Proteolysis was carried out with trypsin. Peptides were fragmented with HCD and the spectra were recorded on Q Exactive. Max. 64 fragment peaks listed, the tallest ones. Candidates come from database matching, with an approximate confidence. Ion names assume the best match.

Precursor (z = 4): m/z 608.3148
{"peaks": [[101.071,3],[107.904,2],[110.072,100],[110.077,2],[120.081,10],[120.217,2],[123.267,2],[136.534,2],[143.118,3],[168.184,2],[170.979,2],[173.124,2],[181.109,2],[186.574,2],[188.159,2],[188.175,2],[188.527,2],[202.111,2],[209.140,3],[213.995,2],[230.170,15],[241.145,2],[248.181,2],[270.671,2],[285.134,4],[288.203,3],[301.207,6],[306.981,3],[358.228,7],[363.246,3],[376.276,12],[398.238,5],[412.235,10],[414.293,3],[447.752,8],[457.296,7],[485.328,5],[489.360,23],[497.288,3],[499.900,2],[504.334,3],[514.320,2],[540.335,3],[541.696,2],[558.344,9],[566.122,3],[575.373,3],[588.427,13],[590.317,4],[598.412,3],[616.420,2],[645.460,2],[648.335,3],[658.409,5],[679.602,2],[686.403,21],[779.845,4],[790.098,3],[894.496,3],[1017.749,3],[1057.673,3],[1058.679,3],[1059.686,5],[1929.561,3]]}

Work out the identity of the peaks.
{"Imm-Q": 101.07, "Imm-H": 110.07, "Imm-F": 120.08, "tag ion": 230.17, "FH internal": 285.13, "b1": 358.23, "y4^2+": 363.25, "y1": 376.28, "b5^2+": 412.24, "b6^2+": 447.75, "b2": 457.30, "y2": 489.36, "b7^2+": 497.29, "b3-H2O": 540.34, "b3": 558.34, "y3": 588.43, "b9^2+": 590.32, "a4": 658.41, "b4": 686.40, "b12^2+": 779.85, "b6": 894.50}

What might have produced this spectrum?
[TMT6plex]-QVTQHAVEGDC[Methylthio]DFHVLK[TMT6plex]
Chance of being right: 99%

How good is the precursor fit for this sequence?
Error in ppm: +2.6 (calculated m/z 608.3132).

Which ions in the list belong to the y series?
y1, y2, y3 and y4.

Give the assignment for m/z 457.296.
The ion b2 accounts for m/z 457.296: the first 2 residues (QV), charge 1+.